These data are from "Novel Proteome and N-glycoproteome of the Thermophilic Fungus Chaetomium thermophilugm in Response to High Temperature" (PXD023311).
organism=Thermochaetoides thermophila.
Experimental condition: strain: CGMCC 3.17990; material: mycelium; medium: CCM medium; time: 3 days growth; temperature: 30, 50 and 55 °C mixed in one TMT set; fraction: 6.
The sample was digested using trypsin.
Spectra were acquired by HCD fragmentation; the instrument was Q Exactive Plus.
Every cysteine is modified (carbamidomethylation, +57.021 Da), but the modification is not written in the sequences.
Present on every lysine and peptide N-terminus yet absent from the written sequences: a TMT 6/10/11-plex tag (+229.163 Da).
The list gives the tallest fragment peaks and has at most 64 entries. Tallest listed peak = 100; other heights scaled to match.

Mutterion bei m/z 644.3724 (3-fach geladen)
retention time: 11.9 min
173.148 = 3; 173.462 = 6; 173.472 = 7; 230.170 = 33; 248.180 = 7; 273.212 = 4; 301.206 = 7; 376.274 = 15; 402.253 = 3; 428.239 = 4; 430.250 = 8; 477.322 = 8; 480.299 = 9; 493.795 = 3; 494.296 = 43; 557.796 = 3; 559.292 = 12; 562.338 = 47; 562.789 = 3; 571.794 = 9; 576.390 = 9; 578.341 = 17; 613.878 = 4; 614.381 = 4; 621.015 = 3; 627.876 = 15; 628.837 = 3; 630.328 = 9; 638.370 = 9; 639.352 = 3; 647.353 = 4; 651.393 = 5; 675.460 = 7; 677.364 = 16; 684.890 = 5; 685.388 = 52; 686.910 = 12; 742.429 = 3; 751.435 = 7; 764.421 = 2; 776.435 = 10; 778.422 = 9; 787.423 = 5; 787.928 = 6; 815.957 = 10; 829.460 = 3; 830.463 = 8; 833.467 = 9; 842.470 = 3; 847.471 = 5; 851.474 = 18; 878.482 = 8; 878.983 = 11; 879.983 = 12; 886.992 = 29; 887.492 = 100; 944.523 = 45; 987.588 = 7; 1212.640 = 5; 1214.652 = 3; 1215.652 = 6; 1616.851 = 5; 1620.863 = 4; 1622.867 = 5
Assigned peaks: {"376.274": "y1+ +K", "562.338": "y3+ +GE", "677.364": "y4+ +D", "776.435": "y5+ +V", "847.471": "y6+ +A", "944.523": "y7+ +P", "651.393": "y8++ +K", "686.910": "y9++ +A", "751.435": "y10++ +E", "815.957": "y11++ +E", "301.206": "b1+ +A", "430.250": "b2+ +E", "559.292": "b3+ +E", "630.328": "b4+ +A", "987.588": "b5+ +K", "494.296": "b5++", "578.341": "b7++ +PA", "627.876": "b8++ +V", "685.388": "b9++ +D", "778.422": "b11++ +GE", "829.460": "y6-H2O+", "742.429": "y10-H2O++", "273.212": "a1+", "402.253": "a2+", "638.370": "precursor-H2O+++", "230.170": "intact tag"}
Rank 1: AEEAKPAVDGEK (confident, 99%)
Molecular formula: C76[13C]12H146N17[15N]3O27
Precursor error: -1.4 ppm
Backbone bonds with an ion: 10 of 11
Precursor neutral mass: 1930.095 Da